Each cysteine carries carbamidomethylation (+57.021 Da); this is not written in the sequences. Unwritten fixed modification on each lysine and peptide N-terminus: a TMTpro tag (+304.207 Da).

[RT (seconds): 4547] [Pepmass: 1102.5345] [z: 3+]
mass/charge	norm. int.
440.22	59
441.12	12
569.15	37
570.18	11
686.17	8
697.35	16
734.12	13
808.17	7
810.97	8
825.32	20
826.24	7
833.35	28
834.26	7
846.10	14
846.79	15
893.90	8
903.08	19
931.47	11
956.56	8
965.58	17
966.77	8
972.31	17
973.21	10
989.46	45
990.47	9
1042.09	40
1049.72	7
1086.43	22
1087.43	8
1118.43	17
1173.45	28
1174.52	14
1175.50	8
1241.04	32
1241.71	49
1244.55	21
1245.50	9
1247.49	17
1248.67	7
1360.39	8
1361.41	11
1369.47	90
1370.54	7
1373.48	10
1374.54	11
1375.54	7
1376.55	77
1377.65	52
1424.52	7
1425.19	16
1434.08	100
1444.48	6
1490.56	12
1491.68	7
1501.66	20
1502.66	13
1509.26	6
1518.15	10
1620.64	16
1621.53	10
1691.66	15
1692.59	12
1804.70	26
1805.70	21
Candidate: DQGEVGVEEEPFALGAEASNFQQEPAPR
Certainty: 99%
Mods: only the fixed ones
Chemical formula: C137[13C]7H218N36[15N]2O51
Precursor error: +0.2 ppm
Intensity explained: 81%
Observed mass: 3304.582 Da
Fragment assignments: y4 at 440.22, y4 M+1 at 441.12, y5 at 569.15, y5 M+1 at 570.18, y6 at 697.35, b4 at 734.12, b12^2 at 810.97, y7 at 825.32, y7 M+1 at 826.24, b5 at 833.35, b5 M+1 at 834.26, b14-H2O^2 at 893.90, b14^2 at 903.08, b15^2 at 931.47, y18-H2O^2 at 956.56, y18^2 at 965.58, y8 at 972.31, y8 M+1 at 973.21, b7 at 989.46, b7 M+1 at 990.47, y9 at 1086.43, y9 M+1 at 1087.43, b8 at 1118.43, y10 at 1173.45, y10 M+1 at 1174.52, b21^2 at 1241.04, y11 at 1244.55, y11 M+1 at 1245.50, b9 at 1247.49, b9 M+1 at 1248.67, b23^2 at 1369.47, y12 at 1373.48, b10 at 1376.55, b10 M+1 at 1377.65, b24-H2O^2 at 1424.52, b24^2 at 1434.08, y13 at 1444.48, y14 at 1501.66, y14 M+1 at 1502.66, b26^2 at 1518.15, b12 at 1620.64, b12 M+1 at 1621.53, b13 at 1691.66, b13 M+1 at 1692.59, b14 at 1804.70, b14 M+1 at 1805.70

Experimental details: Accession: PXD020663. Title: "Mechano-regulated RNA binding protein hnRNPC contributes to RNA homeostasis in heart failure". organism=Homo sapiens. Digestion: trypsin. Instrument: Orbitrap Fusion Lumos; fragmentation: CID. The fragment scans are low resolution (about ±0.5 m/z).